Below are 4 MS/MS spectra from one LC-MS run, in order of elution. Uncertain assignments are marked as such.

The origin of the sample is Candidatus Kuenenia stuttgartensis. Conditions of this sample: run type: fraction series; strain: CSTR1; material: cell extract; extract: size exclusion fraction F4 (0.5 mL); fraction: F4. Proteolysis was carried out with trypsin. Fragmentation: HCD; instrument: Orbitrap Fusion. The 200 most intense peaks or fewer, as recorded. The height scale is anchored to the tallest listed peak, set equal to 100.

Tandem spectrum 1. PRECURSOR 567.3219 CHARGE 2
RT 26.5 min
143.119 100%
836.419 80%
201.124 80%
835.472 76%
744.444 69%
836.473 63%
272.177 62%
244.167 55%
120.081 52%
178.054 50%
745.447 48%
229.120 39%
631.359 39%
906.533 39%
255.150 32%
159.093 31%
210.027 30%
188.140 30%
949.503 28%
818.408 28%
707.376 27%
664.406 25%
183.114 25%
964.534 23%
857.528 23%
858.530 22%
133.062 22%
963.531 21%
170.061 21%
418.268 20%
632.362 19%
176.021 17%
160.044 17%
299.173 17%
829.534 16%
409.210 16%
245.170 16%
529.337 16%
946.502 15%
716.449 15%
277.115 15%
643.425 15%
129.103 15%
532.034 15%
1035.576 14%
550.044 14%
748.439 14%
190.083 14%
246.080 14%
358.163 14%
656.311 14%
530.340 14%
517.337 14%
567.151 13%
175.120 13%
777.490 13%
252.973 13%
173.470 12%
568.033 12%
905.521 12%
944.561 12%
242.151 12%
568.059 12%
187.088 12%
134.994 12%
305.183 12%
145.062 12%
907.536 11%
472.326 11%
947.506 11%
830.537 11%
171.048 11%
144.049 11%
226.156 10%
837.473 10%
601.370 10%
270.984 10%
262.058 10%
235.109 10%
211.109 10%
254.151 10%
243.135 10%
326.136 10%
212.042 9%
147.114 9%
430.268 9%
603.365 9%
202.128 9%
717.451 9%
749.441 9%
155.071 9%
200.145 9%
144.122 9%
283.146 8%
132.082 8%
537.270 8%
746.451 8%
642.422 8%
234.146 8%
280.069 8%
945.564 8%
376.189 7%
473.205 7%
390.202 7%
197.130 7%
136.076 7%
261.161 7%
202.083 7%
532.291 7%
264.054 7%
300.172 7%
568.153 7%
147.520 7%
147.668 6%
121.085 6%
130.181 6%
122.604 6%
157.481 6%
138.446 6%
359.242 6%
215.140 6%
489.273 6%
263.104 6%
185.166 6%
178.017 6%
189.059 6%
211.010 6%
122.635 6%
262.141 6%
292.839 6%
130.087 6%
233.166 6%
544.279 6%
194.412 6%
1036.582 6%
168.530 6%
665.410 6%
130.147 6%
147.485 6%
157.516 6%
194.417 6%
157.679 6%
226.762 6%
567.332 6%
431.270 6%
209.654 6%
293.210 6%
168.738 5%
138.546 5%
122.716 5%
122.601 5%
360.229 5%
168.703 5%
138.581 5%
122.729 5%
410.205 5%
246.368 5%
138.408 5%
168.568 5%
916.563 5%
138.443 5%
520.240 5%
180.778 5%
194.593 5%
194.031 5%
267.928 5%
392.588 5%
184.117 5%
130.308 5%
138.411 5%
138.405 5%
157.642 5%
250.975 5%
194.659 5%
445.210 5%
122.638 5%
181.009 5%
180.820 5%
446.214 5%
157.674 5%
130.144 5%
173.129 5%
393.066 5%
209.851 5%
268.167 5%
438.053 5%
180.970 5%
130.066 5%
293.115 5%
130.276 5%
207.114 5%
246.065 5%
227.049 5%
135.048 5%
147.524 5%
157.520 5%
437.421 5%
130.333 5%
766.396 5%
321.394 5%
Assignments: 133.062 y2 +GG; 190.083 y3 +G; 277.115 y4 +S; 390.202 y5 +I; 532.291 b4; 631.359 b5 +V; 744.444 b6 +I; 857.528 b7 +I; 944.561 b8 +S; 603.365 a5; 716.449 a6; 829.534 a7; 916.563 a8; 120.081 Imm-F; 121.085 Imm-F M+1; 632.362 b5 M+1; 717.451 a6 M+1; 745.447 b6 M+1; 746.451 b6 M+2; 830.537 a7 M+1; 858.530 b7 M+1; 945.564 b8 M+1
Sequence: RVEFVIISGGG
Confidence in the match: likely, 65%
Lower-ranked matches: none
Likely also present: WIEGLQFDK, charge 2, m/z 568.29; its peaks: 147.114 y1; 262.141 y2; 300.172 b2; 409.210 y3; 537.270 y4; 707.376 y6; 836.419 y7; 949.503 y8

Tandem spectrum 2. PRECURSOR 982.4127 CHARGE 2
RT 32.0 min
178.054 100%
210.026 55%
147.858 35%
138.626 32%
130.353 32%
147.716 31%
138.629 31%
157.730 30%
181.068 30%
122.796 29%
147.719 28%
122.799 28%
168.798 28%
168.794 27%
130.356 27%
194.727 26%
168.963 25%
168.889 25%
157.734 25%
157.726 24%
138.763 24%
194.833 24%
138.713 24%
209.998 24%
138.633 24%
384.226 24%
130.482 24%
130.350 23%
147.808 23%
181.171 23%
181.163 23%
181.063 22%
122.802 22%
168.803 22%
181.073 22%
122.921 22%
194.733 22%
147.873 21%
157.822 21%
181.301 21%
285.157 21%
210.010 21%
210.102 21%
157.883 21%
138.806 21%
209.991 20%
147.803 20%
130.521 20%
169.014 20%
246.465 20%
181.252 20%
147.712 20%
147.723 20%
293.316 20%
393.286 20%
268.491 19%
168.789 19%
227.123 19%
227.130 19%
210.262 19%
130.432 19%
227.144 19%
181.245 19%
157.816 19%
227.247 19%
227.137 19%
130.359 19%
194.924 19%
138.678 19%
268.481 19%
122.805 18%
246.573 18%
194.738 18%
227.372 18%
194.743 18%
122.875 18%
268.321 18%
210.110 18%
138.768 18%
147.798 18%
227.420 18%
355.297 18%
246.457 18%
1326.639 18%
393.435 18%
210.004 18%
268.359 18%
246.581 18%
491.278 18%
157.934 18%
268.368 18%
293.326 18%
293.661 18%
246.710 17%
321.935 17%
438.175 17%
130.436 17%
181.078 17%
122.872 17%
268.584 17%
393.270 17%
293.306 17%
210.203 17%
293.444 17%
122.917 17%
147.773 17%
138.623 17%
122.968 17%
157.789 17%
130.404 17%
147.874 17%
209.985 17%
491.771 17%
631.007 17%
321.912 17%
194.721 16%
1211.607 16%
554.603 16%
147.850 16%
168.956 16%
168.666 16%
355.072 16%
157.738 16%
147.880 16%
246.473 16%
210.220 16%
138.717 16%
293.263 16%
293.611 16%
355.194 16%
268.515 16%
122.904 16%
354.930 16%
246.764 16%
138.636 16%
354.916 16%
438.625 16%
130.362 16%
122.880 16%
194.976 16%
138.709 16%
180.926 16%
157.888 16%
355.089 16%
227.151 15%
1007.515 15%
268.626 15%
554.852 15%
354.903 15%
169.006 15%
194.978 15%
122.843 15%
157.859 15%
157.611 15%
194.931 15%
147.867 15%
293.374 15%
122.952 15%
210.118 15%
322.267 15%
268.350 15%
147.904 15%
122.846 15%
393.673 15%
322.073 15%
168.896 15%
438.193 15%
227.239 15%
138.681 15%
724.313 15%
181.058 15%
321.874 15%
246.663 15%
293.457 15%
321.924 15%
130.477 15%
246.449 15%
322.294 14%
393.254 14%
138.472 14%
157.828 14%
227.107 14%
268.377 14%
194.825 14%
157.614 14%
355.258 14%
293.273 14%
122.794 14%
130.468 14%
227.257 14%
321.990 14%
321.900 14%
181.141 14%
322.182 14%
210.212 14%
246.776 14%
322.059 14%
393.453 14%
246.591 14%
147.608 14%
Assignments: none
Sequence: no peptide assigned

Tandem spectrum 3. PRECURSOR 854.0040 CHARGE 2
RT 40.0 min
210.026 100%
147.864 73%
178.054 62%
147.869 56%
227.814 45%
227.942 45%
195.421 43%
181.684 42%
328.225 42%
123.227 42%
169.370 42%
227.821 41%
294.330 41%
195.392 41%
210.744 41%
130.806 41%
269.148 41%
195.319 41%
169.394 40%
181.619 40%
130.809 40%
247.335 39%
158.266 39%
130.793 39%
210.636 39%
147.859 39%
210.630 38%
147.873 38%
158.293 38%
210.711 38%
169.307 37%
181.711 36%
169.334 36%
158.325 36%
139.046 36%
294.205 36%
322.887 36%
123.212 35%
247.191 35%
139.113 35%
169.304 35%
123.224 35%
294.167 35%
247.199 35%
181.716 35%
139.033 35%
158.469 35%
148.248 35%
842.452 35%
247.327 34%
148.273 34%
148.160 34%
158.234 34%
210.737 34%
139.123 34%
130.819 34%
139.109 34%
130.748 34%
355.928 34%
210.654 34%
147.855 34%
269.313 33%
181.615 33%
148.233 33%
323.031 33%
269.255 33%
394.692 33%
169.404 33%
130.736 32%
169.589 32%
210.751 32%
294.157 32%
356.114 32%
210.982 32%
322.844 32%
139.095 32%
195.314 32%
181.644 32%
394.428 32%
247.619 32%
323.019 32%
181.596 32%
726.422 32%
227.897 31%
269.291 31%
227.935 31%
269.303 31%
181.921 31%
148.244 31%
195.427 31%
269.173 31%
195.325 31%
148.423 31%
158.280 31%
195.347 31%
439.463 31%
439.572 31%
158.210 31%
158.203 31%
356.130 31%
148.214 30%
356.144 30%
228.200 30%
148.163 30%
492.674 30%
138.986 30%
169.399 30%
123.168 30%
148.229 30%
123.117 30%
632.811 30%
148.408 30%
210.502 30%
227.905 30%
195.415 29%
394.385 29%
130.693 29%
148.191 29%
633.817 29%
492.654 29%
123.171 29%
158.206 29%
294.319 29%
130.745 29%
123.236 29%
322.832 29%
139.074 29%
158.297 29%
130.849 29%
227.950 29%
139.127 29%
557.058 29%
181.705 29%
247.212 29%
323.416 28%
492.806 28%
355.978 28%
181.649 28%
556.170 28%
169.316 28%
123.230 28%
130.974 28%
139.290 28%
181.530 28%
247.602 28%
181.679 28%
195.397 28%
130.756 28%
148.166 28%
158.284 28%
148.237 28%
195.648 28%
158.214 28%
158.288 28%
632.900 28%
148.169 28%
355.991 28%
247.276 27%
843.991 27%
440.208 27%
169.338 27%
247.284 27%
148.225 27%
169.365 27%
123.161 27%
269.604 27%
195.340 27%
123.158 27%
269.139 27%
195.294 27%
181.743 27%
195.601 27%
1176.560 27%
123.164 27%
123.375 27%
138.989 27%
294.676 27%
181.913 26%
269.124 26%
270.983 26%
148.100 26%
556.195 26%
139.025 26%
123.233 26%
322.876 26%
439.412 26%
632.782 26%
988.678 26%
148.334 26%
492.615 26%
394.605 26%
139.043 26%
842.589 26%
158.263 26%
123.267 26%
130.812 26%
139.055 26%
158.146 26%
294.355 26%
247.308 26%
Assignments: none
Sequence: no confident match

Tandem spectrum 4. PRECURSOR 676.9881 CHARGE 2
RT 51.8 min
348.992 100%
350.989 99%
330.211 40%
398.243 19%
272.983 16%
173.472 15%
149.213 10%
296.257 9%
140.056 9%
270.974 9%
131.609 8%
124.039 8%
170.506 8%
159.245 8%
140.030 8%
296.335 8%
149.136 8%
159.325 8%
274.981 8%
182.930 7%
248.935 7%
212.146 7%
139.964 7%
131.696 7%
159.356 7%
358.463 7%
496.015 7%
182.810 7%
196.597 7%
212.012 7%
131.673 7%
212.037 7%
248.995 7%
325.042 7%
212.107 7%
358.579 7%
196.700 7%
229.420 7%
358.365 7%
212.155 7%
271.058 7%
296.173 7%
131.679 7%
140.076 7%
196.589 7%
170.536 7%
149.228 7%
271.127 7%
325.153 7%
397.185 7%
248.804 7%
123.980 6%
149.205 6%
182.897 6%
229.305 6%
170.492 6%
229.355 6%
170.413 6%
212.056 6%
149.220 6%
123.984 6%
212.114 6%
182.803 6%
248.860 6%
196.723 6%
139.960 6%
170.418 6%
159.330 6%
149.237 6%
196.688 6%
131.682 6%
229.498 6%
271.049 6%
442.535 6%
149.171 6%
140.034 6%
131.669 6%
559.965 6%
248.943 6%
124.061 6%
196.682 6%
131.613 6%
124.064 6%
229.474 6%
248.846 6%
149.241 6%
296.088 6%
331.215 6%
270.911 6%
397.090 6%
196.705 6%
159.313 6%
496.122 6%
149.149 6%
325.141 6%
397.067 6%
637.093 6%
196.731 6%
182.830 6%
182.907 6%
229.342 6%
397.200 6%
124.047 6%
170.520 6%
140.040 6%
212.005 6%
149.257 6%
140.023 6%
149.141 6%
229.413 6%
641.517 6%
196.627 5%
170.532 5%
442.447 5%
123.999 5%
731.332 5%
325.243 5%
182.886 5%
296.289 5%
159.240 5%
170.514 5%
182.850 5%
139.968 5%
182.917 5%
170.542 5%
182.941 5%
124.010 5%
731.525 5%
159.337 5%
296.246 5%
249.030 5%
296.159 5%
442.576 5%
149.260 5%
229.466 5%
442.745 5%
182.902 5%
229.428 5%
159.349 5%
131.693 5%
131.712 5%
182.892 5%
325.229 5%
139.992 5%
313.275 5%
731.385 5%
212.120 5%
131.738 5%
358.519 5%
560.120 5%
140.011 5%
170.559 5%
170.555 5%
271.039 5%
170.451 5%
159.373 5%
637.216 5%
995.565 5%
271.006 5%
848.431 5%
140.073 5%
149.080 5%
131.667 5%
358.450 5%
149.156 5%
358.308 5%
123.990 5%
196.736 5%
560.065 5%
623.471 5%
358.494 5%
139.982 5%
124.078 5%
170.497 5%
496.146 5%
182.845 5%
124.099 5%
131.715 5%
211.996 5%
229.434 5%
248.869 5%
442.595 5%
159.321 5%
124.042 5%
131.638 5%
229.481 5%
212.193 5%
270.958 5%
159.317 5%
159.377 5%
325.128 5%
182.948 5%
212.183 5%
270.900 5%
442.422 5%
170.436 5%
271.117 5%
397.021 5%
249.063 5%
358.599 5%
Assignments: none
Sequence: unidentified